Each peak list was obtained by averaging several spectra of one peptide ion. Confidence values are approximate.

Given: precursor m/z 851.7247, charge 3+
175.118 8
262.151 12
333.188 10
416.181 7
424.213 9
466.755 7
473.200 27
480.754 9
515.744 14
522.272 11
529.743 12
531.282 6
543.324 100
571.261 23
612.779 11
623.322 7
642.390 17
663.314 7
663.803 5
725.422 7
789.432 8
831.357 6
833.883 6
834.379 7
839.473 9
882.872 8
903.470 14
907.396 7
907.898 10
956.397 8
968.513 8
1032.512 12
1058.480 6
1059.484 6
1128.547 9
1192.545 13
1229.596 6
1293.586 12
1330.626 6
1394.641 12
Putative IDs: {"[iTRAQ4plex]-TRS[Phospho]FDNLTTTC[Carbamidomethyl]ENM[Oxidation]VPLASR": "55%", "[iTRAQ4plex]-T[Phospho]RSFDNLTTTC[Carbamidomethyl]ENM[Oxidation]VPLASR": "40%"}
Same sequence; the site is what is uncertain.
Peak annotations (first sequence):
y1 175.118
y2 262.151
y3 333.188
b5++ 416.181
b6-H3PO4++ 424.213
b6++ 473.200
b7-H3PO4++ 480.754
b7++ 529.743
b8-H3PO4++ 531.282
y5 543.324
b8-H2O++ 571.261
y6 642.390
y7-CH4SO 725.422
y7 789.432
b5 831.357
b13-H3PO4++ 833.883
b13-H3PO4++ iso1 834.379
y8-CH4SO 839.473
b13++ 882.872
y8 903.470
b14-H3PO4++ 907.396
b14-H3PO4++ iso1 907.898
b14++ 956.397
y9-CH4SO 968.513
y9 1032.512
b7 1058.480
b7 iso1 1059.484
y10-CH4SO 1128.547
y10 1192.545
y11-CH4SO 1229.596
y11 1293.586
y12-CH4SO 1330.626
y12 1394.641

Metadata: Biological source: Mus musculus. How were the ions fragmented? By HCD.